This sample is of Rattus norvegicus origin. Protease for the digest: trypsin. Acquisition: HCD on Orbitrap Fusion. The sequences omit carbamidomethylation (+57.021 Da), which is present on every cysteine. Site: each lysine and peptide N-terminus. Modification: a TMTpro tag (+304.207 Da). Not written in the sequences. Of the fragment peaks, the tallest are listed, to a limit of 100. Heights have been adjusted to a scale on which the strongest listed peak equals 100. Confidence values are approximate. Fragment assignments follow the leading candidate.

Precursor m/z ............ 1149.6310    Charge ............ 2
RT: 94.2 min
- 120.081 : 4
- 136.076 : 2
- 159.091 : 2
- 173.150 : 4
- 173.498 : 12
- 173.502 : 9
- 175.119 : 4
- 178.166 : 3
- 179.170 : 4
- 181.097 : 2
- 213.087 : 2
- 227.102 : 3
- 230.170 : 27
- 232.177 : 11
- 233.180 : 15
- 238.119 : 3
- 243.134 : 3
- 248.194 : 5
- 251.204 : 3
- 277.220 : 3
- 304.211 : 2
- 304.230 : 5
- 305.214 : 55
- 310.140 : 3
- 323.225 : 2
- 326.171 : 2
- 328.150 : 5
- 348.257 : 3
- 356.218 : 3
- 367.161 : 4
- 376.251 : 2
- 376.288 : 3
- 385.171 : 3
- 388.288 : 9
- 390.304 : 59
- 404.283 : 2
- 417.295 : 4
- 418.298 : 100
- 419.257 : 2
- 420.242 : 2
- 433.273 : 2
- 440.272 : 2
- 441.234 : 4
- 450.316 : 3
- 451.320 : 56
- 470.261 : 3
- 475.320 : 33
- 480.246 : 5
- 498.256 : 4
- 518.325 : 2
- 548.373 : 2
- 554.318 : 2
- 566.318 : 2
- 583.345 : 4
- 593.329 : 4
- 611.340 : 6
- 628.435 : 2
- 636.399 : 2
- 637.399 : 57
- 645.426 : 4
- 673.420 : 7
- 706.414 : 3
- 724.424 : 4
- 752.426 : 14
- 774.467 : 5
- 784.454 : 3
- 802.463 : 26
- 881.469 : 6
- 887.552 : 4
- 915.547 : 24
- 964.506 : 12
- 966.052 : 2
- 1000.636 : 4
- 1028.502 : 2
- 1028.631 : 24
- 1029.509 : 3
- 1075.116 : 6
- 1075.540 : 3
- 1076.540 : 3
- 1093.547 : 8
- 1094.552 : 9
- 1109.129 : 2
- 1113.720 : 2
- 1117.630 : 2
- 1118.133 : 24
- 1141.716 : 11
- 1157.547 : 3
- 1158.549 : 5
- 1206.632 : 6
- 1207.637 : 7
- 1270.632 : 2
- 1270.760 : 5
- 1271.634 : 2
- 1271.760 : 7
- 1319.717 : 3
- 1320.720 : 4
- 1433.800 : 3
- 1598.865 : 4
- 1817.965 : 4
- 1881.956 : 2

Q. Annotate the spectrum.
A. 451.320 y1 +K, 637.399 y2 +W, 752.426 y3 +D, 881.469 y4 +E, 1028.502 y5 +M[Oxidation], 1157.547 y6 +E, 1270.632 y7 +I, 418.298 b1 +I, 475.320 b2 +G, 673.420 b4 +PT, 802.463 b5 +E, 915.547 b6 +L, 1028.631 b7 +L, 1141.716 b8 +I, 1270.760 b9 +E, 964.506 y5-CH4SO, 1093.547 y6-CH4SO, 1206.632 y7-CH4SO, 1319.717 y8-CH4SO, 784.454 b5-H2O, 390.304 a1, 645.426 a4, 774.467 a5, 887.552 a6, 1000.636 a7, 1113.720 a8, 1117.630 parent-CH4SO^2+, 243.134 int EL, 310.140 int PTE-H2O, 328.150 int PTE, 356.218 int ELL, 385.171 int GPTE, 441.234 int PTEL, 554.318 int PTELL, 159.091 immonium W, 305.214 cleaved tag, 1029.509 y5 isotope, 1094.552 y6-CH4SO isotope, 1207.637 y7-CH4SO isotope, 1271.634 y7 isotope, 1271.760 b9 isotope, 1320.720 y8-CH4SO isotope

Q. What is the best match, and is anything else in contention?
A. IGPTELLIEM[Oxidation]EDWK (prob. 0.99)

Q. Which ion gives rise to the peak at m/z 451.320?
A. That peak, m/z 451.320, is y1: the last residue (K), charge 1+.

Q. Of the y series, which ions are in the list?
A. y1, y2, y3, y4, y5, y6 and y7.